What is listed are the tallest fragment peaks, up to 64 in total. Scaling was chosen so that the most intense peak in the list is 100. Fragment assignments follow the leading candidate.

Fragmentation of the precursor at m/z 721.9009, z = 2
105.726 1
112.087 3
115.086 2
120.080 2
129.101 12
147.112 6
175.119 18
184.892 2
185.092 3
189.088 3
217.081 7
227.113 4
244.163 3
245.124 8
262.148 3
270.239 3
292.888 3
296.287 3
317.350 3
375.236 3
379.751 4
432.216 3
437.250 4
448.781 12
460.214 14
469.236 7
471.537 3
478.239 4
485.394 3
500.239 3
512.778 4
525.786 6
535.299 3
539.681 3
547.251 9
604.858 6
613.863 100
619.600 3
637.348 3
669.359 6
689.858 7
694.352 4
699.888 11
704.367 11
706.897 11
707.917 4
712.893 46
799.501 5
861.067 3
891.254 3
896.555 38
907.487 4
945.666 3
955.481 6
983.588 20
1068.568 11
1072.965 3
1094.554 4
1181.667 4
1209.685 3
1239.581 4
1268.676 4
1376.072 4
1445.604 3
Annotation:
175.119	y1
262.148	y2
375.236	y3
799.501	y7
896.555	y8
448.781	y8(2+)
983.588	y9
613.863	y11(2+)
217.081	b2
460.214	b4
547.251	b5
955.481	b9
478.239	b9(2+)
1068.568	b10
1268.676	b12
245.124	y2-NH3
1209.685	y11-NH3
604.858	y11-H2O(2+)
469.236	b9-H2O(2+)
525.786	b10-H2O(2+)
189.088	a2
432.216	a4
712.893	precursor-H2O(2+)
185.092	int. SP
112.087	immonium R-NH3
Interpretation: SESRSPPLTLISR
Certainty: secure
Molecular formula: C61H107N19O21 | Calculated mass: 1441.7889 Da | Cleavages seen: 8 of 12 | Order taken from the database: S1-E2, S3-R4, P7-T9

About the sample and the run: Conditions of this sample: run type: standard. The method of fragmentation was HCD. The peptides are synthetic standards.